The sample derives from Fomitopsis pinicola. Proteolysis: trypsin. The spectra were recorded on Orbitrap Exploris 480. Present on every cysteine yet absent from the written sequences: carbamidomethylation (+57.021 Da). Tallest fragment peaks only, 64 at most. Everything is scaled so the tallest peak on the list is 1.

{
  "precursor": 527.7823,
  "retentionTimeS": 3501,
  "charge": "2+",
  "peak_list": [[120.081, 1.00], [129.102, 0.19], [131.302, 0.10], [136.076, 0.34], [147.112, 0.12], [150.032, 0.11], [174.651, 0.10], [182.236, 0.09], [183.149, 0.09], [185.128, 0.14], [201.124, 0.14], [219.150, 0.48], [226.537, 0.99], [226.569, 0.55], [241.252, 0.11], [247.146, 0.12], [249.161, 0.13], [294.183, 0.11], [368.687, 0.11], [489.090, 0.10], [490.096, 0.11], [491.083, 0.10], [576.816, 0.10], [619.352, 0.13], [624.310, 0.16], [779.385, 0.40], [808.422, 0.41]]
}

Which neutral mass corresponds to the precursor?
Taking the proton mass 1.00728 off the m/z and then multiplying by 2 gives 1053.550 Da.

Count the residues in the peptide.
Peptide length = 9 residues.

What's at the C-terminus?
Lysine (K).

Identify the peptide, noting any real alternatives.
VFALSNEFK, probability 0.98

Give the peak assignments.
120.081 (immonium F), 129.102 (y1-H2O), 147.112 (y1), 219.150 (a2), 247.146 (b2), 294.183 (y2), 624.310 (y5), 808.422 (y7)

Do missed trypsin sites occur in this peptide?
No site was missed.